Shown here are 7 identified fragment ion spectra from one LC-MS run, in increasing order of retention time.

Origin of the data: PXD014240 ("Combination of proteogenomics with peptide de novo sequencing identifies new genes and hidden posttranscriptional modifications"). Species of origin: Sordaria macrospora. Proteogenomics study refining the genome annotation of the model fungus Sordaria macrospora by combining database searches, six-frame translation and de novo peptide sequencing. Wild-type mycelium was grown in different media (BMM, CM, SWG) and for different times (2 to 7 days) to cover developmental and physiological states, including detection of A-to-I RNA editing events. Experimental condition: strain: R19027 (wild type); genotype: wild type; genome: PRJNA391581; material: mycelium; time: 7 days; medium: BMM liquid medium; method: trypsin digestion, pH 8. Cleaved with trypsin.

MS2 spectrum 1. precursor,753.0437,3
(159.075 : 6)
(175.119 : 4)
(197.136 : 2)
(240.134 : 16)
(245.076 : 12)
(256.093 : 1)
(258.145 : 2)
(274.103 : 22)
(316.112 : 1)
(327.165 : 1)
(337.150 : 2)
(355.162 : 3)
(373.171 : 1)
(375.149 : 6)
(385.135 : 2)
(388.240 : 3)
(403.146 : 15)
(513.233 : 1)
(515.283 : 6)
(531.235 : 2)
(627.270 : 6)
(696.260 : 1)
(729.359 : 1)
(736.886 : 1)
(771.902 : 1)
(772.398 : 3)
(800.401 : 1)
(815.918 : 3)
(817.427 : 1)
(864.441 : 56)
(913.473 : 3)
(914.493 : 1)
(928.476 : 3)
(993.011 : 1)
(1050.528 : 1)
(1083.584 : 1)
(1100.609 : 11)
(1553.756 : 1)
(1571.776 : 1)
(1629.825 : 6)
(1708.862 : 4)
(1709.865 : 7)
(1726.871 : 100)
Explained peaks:
mz,ion
1726.871,y18
274.103,b3
240.134,internal-EK-H2O
403.146,b4
245.076,internal-DE
1100.609,y11
1709.865,y18-NH3
375.149,a4
1629.825,y17
159.075,b2
175.119,y1
1708.862,y18-H2O
355.162,internal-DEK-H2O
913.473,y9-NH3
388.240,y3
258.145,internal-EK
385.135,b4-H2O
531.235,b5
800.401,y8-NH3
373.171,internal-DEK
256.093,b3-H2O
513.233,b5-H2O
771.902,y16++
316.112,internal-ADE
327.165,internal-PSAA
1083.584,y11-NH3
817.427,y8
729.359,y7-NH3
Interpretation: SADEKPSAAANDAVLASAAEGRR
Probability correct: 0.90
Runners-up: none in contention

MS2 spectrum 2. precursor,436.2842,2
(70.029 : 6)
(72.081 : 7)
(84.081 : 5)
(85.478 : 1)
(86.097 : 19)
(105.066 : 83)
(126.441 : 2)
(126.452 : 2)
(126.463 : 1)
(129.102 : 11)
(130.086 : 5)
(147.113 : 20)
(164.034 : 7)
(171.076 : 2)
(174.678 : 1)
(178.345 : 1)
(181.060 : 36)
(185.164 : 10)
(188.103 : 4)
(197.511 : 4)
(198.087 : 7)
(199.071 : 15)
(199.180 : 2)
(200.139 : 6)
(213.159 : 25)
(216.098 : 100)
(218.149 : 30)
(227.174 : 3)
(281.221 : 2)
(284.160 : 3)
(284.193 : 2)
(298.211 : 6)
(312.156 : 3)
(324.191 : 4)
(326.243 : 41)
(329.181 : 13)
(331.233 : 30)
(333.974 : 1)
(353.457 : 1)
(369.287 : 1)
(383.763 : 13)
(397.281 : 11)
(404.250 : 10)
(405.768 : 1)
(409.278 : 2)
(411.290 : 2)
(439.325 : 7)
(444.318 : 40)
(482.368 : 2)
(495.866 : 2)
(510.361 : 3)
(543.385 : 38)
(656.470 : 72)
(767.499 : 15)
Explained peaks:
mz,ion
216.098,b2
656.470,y6
326.243,internal-LVL
444.318,y4
543.385,y5
218.149,y2
331.233,y3
213.159,internal-LV
147.113,y1
86.097,imm. L/I
199.071,b2-NH3
767.499,y7-NH3
329.181,b3
129.102,y1-H2O
397.281,internal-VLLA
185.164,internal-LV-CO
72.081,imm. V
439.325,internal-LVLL
198.087,b2-H2O
298.211,internal-LLA
200.139,y2-H2O
130.086,y1-NH3
84.081,imm. K-NH3
188.103,a2
312.156,b3-NH3
227.174,internal-LL
199.180,internal-LL-CO
Interpretation: SQLVLLAK
Probability correct: 0.99
Runners-up: none in contention

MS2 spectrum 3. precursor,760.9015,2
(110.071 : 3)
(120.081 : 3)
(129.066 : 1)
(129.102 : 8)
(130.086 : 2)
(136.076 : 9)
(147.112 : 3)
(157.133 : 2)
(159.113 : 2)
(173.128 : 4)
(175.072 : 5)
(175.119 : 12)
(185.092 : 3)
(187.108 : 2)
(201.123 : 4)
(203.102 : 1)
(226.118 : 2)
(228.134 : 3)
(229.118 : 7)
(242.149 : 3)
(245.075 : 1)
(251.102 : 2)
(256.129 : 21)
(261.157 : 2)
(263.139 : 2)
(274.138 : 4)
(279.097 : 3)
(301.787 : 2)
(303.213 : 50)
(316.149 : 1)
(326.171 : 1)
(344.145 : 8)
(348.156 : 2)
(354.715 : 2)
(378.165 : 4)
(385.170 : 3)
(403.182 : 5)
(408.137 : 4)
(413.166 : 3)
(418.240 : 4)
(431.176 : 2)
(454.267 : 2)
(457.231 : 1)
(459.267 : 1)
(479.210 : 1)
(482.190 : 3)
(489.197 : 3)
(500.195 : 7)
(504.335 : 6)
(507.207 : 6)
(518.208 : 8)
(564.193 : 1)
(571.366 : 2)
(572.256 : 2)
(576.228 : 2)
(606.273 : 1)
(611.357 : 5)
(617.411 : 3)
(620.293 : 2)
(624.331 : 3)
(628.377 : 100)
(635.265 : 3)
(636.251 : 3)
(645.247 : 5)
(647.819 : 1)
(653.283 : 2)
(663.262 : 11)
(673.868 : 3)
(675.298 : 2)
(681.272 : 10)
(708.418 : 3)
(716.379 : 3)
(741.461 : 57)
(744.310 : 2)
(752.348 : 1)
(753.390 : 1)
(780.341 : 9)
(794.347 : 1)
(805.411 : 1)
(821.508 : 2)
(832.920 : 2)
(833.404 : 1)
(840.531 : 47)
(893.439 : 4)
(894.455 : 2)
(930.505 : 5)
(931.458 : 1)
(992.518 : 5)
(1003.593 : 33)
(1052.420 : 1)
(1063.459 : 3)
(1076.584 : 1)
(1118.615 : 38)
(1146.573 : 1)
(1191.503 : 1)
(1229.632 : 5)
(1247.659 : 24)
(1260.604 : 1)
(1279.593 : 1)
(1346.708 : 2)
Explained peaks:
mz,ion
628.377,y5
741.461,y6
303.213,y2
840.531,y7
1118.615,y9
1003.593,y8
1247.659,y10
256.129,b3-H2O
175.119,y1
663.262,b6-H2O
681.272,b6
780.341,b7
136.076,imm. Y
344.145,internal-VED
518.208,b5
500.195,b5-H2O
229.118,internal-VE
507.207,internal-VEDY
175.072,b2
611.357,y5-NH3
403.182,b4
274.138,b3
378.165,internal-DYV
201.123,internal-VE-CO
408.137,internal-EDY
418.240,y3
673.868,y11++
624.331,y10++
385.170,b4-H2O
279.097,internal-DY
187.108,internal-SV
251.102,internal-DY-CO
263.139,internal-YV
159.113,internal-SV-CO
454.267,internal-PIDK
431.176,internal-SVED
245.075,internal-ED
316.149,internal-SVE
326.171,internal-PID
752.348,a7
Interpretation: SSVEDYVIPIDKR
Probability correct: 0.99
Runners-up: none in contention

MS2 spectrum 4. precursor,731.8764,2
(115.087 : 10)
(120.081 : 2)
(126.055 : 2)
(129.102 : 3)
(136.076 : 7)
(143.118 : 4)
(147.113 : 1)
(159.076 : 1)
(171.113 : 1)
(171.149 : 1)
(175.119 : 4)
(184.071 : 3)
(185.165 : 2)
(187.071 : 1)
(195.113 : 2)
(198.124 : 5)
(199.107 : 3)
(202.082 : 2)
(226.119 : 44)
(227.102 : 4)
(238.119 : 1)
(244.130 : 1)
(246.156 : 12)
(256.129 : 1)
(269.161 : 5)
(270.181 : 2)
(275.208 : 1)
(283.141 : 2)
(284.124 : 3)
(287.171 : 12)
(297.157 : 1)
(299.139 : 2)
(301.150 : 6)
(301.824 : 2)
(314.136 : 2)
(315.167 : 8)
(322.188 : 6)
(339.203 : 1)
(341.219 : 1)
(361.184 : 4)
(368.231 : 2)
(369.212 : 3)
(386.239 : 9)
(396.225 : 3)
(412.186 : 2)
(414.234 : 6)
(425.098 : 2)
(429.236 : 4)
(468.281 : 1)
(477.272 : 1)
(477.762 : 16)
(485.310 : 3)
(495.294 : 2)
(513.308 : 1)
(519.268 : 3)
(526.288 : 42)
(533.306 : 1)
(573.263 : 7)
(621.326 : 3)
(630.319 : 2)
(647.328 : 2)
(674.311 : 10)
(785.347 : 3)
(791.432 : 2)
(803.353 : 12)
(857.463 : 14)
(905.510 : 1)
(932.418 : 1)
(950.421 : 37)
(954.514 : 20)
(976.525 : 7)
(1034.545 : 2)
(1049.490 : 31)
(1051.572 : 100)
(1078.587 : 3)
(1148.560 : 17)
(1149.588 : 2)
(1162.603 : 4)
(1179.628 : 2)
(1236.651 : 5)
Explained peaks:
mz,ion
1051.572,y9
526.288,y9++
954.514,y8
477.762,y8++
857.463,y7
175.119,y1
1162.603,y10-NH3
429.236,y7++
396.225,internal-PLQG
519.268,y4
284.124,b3
647.328,y5
1034.545,y9-NH3
1179.628,y10
412.186,b4
339.203,internal-PLQ
533.306,internal-PPPLQ
256.129,a3
297.157,internal-APQ
159.076,a2
187.071,b2
Interpretation: DAPQPPPLQGTWR
Probability correct: 0.99
Runners-up: none in contention
Likely interfering peptide: GSGIVVFETPDDAR, 2+, precursor 731.86. Ions: b3 202.082, y2 246.156, b4 315.167, y3 361.184, b5 414.234, y5 573.263, y6 674.311, y7 803.353, y8 950.421, y9 1049.490, y10 1148.560

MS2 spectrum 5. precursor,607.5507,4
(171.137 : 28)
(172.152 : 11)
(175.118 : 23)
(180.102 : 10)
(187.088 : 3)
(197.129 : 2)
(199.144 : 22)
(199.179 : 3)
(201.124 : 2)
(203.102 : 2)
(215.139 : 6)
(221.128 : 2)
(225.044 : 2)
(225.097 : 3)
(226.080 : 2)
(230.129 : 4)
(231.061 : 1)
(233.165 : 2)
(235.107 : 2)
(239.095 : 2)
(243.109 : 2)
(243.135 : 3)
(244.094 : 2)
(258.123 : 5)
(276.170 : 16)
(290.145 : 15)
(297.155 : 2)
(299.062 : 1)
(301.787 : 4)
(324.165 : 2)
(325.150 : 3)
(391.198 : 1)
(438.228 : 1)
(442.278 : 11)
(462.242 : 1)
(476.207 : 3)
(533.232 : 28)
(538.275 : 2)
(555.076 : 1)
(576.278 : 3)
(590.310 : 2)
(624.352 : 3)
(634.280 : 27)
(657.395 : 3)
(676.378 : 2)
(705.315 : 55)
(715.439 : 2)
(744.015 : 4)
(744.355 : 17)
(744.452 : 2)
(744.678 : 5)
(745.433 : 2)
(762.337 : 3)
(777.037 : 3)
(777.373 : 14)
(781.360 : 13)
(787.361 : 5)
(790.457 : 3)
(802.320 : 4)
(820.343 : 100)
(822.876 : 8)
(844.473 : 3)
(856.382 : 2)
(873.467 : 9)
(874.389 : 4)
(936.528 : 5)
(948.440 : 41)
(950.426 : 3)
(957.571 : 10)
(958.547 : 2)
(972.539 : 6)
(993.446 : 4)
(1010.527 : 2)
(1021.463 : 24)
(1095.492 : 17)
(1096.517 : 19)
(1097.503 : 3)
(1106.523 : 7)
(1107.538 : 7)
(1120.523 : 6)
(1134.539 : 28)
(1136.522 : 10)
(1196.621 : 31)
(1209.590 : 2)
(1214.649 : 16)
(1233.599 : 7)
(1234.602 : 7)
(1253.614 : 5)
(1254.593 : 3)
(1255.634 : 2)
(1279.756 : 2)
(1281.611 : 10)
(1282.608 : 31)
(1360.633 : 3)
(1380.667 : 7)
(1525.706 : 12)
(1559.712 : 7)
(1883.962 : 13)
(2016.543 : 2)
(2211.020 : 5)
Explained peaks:
mz,ion
820.343,y8
705.315,y7
948.440,y9
533.232,y5
634.280,y6
175.118,y1
199.144,b2
276.170,internal-FK
290.145,y2
1883.962,y17
442.278,internal-TRAI
2211.020,y20-H2O
476.207,y4
244.094,internal-GGE
201.124,internal-IS
235.107,internal-SF
226.080,internal-GGE-H2O
391.198,internal-FKD
231.061,internal-DD
Interpretation: VVDDDTRAISFLFKDATGGEDR
Probability correct: 0.99
Runners-up: none in contention

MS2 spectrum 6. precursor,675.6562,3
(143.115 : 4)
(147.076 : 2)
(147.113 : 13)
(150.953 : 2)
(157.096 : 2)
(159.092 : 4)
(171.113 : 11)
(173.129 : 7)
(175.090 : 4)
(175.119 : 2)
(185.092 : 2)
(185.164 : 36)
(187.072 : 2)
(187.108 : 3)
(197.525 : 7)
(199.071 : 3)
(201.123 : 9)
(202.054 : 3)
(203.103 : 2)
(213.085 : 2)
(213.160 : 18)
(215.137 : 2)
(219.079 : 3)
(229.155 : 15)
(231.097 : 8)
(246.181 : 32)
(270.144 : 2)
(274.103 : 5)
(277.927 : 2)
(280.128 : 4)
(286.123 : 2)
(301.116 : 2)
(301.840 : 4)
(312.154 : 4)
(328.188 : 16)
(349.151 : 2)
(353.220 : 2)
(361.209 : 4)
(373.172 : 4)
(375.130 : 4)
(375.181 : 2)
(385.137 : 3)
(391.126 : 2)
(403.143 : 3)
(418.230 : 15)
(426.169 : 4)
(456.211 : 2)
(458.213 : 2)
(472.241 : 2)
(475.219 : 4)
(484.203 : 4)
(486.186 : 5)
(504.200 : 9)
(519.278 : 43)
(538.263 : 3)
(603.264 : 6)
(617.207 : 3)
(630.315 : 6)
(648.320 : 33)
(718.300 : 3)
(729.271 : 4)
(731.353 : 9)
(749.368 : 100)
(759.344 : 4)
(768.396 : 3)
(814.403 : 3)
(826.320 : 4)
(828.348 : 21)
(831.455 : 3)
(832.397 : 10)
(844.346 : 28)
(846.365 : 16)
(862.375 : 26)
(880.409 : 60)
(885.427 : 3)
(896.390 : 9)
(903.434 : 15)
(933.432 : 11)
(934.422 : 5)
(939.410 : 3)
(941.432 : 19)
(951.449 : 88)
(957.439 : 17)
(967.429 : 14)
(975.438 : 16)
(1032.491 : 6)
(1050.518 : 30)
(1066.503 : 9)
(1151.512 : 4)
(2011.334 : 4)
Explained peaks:
mz,ion
749.368,y7
951.449,y9
880.409,y8
519.278,y5
185.164,a2
648.320,y6
246.181,y2
1050.518,y10
844.346,b8-H2O
213.160,b2
957.439,b9-H2O
328.188,b3
975.438,b9
418.230,y4
229.155,y2-NH3
147.113,y1
171.113,internal-VA
933.432,y9-H2O
731.353,y7-H2O
201.123,internal-SI
231.097,internal-TE
173.129,internal-SI-CO
630.315,y6-H2O
274.103,internal-TGD
934.422,y9-NH3
475.219,b4
361.209,y3
373.172,internal-DGSI
403.143,internal-ETGD
718.300,b6
301.116,internal-QDG
391.126,internal-DM[+15.9949]Q
203.103,internal-TE-CO
213.085,internal-TE-H2O
Interpretation: VLDM[+15.9949]QDGSIVAMTETGDVK
Probability correct: 0.99
Runners-up: none in contention

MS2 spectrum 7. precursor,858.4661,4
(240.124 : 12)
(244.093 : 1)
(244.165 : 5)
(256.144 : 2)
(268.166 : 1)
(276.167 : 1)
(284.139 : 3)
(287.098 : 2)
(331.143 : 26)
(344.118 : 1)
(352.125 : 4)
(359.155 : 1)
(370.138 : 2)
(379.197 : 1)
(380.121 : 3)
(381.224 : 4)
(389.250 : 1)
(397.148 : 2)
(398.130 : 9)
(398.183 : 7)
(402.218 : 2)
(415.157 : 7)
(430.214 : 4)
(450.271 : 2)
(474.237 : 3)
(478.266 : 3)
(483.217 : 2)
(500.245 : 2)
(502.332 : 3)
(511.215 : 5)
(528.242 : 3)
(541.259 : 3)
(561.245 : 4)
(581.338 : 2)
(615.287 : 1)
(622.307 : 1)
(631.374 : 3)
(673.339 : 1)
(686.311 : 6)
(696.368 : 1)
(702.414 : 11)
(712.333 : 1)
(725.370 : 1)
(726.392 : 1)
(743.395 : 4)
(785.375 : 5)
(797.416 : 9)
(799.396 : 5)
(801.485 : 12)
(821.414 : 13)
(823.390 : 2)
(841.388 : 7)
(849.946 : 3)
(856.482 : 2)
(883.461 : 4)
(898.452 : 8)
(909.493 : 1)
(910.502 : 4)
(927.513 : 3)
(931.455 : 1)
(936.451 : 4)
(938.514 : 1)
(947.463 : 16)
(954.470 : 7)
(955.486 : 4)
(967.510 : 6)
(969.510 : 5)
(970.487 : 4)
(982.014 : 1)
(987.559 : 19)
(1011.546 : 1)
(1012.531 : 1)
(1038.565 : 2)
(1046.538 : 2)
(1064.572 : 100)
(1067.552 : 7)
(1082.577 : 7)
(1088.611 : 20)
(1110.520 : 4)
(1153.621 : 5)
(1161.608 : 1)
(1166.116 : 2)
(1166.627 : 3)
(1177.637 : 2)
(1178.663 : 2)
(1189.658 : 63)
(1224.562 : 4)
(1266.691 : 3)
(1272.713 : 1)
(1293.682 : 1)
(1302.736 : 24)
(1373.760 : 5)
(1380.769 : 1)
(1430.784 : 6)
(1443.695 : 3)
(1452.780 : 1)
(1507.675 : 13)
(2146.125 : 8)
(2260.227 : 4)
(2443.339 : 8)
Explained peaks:
mz,ion
1064.572,y10
331.143,b3
797.416,y7
2443.339,y23
2146.125,y20
967.510,y9
244.165,y2
381.224,y3
910.502,y8
430.214,b4
402.218,a4
1177.637,y11
581.338,y5
696.368,y6
268.166,internal-IPG
359.155,internal-VGSD
Interpretation: GC[+57.0215]IVGSDLSVLALAIVKQGEQDIPGLTDTVHPK
Probability correct: 0.90
Runners-up: none in contention
Likely interfering peptide: EPLGVC[+57.0215]GQIIPWNYPLDM[+15.9949]AAWK, 3+, precursor 858.76. Ions: b8 841.388, y8 947.463, b9 954.470, b10 1067.552, y9 1110.520, y10 1224.562